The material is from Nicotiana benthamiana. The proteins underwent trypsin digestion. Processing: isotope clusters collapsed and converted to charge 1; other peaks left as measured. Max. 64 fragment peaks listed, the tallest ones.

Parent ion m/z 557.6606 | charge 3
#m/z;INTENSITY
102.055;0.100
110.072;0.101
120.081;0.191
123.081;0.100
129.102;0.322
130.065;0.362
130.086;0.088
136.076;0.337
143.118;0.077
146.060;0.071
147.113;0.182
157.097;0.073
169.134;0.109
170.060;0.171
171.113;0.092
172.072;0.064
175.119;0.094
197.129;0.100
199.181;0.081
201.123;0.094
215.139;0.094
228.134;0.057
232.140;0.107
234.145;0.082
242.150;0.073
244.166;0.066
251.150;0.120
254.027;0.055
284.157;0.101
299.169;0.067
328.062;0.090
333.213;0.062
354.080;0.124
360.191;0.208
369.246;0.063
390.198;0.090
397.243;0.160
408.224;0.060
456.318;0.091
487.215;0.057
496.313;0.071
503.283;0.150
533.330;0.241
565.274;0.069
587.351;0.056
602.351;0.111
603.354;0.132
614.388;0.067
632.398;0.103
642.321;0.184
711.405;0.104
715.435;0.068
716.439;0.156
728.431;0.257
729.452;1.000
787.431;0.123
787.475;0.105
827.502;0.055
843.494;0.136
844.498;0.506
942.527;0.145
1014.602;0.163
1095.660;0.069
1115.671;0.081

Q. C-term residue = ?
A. Lysine, symbol K.

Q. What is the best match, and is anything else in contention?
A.
1) KLTITGNVDPVSLVSK [0.99]

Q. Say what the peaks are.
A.
729.45 y7+
129.10 y1-H2O+
728.43 b7+
533.33 y5+
147.11 y1+
397.24 PVSL internal
942.53 b9+
711.41 b7-NH3+
632.40 y6+
215.14 y4-NH3++
456.32 b4+
130.09 y1-NH3+
234.15 y2+
496.31 PVSLV internal
614.39 b6+
333.21 y3+
827.50 b8+

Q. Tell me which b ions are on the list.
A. b4, b6, b7, b8 and b9.

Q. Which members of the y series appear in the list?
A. y1, y2, y3, y5, y6 and y7.

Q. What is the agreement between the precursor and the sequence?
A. We calculate m/z 557.6611, so the error is -0.9 ppm.

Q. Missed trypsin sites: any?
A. Yes, 1; the enzyme did not cut after K1.